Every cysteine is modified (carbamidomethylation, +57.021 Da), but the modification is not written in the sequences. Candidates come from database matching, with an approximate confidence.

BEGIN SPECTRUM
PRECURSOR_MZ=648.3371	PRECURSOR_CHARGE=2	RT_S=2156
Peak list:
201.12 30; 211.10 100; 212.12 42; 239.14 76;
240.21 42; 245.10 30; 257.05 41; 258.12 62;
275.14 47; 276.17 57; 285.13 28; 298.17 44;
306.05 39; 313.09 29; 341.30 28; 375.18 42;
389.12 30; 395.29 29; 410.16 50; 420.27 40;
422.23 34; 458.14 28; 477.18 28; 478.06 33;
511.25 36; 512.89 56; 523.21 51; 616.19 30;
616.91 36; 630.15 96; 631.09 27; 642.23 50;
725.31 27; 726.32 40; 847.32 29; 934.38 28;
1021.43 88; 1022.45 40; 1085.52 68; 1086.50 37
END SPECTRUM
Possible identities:
1) PLSAM(+15.99)QETFKK (confidence 0.98)
Calculated monoisotopic mass: 1294.6591 Da
Matched intensity: 31%
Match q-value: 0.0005
Protein: Aconitate hydratase A (citB, P09339)
Position in protein: 393-403
Protein's organism: Bacillus subtilis
Measured neutral mass: 1294.660 Da
Termini: one end was not made by the enzyme
Order not fixed by the main ion series: P1-L2, A4-E7
Fragment assignments: 275.14 (y2); 422.23 (y3); 523.21 (y4); 1085.52 (y9); 211.10 (b2); 298.17 (b3); 1021.43 (b9); 341.30 (a4); 1022.45 (b9 isotope); 1086.50 (y9 isotope)

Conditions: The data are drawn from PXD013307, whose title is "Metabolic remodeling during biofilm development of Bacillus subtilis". Source organism: Bacillus subtilis subsp. subtilis NCIB 3610 = ATCC 6051 = DSM 10. Recorded for this sample: strain: NCIB 3610; material: pellicle biofilm cells; time: 32 h. Proteolysis was carried out with trypsin. These are HCD spectra. Fragment masses are of low resolution, good to about 0.5 m/z.